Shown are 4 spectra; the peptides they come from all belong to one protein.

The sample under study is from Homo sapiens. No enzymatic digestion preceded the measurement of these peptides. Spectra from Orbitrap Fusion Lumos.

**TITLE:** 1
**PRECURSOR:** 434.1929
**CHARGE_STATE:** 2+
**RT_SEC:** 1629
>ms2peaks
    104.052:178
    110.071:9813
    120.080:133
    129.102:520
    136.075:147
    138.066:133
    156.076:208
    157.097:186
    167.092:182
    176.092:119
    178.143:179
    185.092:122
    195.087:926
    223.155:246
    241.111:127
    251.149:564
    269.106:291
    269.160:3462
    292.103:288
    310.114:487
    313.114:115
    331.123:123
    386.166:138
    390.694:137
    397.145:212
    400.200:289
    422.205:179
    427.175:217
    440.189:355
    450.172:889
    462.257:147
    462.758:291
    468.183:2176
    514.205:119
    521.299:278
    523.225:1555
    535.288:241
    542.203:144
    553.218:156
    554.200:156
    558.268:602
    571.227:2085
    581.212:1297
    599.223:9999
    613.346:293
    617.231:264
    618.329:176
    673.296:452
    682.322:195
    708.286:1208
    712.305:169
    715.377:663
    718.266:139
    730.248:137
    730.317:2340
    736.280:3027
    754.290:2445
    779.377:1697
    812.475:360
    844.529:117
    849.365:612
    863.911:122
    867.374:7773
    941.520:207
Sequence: HGDSAMHL (99%)
Assignments:
- M immonium, 104.052
- H immonium, 110.071
- a_2, 167.092
- b_2, 195.087
- MH-CO internal, 241.111
- y_2-H2O, 251.149
- MH internal, 269.106
- y_2, 269.160
- b_3-H2O, 292.103
- b_3, 310.114
- GDSA internal, 331.123
- b_4, 397.145
- y_3, 400.200
- SAMH internal, 427.175
- a_5, 440.189
- b_5-H2O, 450.172
- b_5, 468.183
- y_5, 558.268
- a_6, 571.227
- b_6-H2O, 581.212
- b_6, 599.223
- y_6, 673.296
- a_7, 708.286
- y_7-H2O, 712.305
- b_7-H2O, 718.266
- y_7, 730.317
- b_7, 736.280
- p, 867.374

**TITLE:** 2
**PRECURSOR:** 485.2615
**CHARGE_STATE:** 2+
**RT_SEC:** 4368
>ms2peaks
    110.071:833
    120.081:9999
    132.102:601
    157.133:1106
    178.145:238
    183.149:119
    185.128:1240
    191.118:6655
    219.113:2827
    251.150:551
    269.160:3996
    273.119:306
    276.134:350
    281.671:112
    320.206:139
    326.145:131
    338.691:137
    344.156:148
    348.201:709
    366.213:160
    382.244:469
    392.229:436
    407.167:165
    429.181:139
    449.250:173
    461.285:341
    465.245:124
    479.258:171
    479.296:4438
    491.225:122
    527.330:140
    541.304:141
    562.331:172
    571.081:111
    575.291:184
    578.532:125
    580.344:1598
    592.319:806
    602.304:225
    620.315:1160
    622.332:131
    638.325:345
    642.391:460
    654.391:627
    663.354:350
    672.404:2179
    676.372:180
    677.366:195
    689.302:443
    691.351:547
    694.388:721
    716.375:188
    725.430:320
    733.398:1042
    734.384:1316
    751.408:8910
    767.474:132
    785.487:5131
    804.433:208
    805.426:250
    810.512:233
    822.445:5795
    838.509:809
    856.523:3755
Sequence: FAGNTPLHL (99%)
Assignments:
- H immonium, 110.071
- F immonium, 120.081
- y_1, 132.102
- a_2, 191.118
- b_2, 219.113
- y_2-H2O, 251.150
- y_2, 269.160
- GNT internal, 273.119
- b_3, 276.134
- y_5-H2O++, 281.671
- y_6-H2O++, 338.691
- AGNT internal, 344.156
- PLH internal, 348.201
- y_3, 382.244
- TPLH internal, 449.250
- y_4-H2O, 461.285
- y_4, 479.296
- b_5, 491.225
- y_5-H2O, 562.331
- y_5, 580.344
- y_6-H2O, 676.372
- y_6-NH3, 677.366
- y_6, 694.388
- y_7-H2O, 733.398
- y_7-NH3, 734.384
- y_7, 751.408
- y_8-H2O, 804.433
- y_8-NH3, 805.426
- y_8, 822.445

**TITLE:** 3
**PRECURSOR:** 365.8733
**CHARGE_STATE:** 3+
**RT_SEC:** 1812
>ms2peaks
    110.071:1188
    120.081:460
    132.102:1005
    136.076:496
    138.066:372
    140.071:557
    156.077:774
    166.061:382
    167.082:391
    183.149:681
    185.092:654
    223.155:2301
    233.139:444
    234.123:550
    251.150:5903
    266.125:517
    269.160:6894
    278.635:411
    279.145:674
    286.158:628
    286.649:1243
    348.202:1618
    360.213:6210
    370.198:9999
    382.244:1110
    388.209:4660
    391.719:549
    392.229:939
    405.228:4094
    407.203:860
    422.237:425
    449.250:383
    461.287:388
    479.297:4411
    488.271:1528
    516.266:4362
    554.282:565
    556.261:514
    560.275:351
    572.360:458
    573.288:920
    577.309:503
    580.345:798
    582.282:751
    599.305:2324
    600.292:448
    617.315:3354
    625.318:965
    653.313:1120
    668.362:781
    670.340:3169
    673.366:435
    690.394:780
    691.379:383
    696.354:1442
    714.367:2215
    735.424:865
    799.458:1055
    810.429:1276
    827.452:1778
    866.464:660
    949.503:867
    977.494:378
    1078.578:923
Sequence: HLHQTPLHL (99%)
Assignments:
- H immonium, 110.071
- y_1, 132.102
- a_2, 223.155
- b_2-H2O, 233.139
- b_2, 251.150
- HQ internal, 266.125
- y_2, 269.160
- PLH internal, 348.202
- a_3, 360.213
- b_3-H2O, 370.198
- y_3, 382.244
- b_3, 388.209
- b_7-H2O++, 405.228
- TPLH internal, 449.250
- y_4-H2O, 461.287
- y_4, 479.297
- a_4, 488.271
- b_4, 516.266
- y_5, 580.345
- b_5-H2O, 599.305
- b_5-NH3, 600.292
- b_5, 617.315
- y_6-H2O, 690.394
- y_6-NH3, 691.379
- b_6-H2O, 696.354
- b_6, 714.367
- a_7, 799.458
- b_7-NH3, 810.429
- b_7, 827.452

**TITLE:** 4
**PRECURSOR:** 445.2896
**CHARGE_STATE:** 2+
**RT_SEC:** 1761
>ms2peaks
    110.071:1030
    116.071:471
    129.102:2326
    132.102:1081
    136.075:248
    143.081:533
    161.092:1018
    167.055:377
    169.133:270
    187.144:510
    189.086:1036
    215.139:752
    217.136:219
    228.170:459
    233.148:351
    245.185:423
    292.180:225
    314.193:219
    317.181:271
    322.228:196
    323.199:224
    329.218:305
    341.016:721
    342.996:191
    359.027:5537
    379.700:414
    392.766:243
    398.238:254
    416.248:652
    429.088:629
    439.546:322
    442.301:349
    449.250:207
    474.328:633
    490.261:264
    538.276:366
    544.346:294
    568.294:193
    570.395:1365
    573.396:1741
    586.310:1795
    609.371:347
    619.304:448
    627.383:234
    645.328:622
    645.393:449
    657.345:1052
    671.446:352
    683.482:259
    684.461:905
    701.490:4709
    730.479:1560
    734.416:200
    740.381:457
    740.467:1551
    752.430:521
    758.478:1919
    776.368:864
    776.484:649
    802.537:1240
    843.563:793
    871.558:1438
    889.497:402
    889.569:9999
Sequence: STKVKTLL (99%)
Assignments:
- y_1, 132.102
- a_2, 161.092
- b_2, 189.086
- y_2, 245.185
- b_6-H2O++, 314.193
- b_3, 317.181
- b_6++, 323.199
- TKV internal, 329.218
- y_7-H2O++, 392.766
- b_4-H2O, 398.238
- b_4, 416.248
- VKTL internal, 442.301
- y_4, 474.328
- b_5, 544.346
- y_5, 573.396
- b_6-H2O, 627.383
- b_6, 645.393
- y_6-H2O, 683.482
- y_6-NH3, 684.461
- y_6, 701.490
- a_7, 730.479
- b_7-H2O, 740.467
- b_7, 758.478
- y_7, 802.537
- p, 889.569

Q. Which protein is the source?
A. Nuclear factor NF-kappa-B p100 subunit (NFKB2, Q00653).

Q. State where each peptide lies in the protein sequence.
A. HLHQTPLHL (525-533), HGDSAMHL (559-566), FAGNTPLHL (666-674), STKVKTLL (739-746).

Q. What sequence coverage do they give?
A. A total of 34 of 900 residues (4%).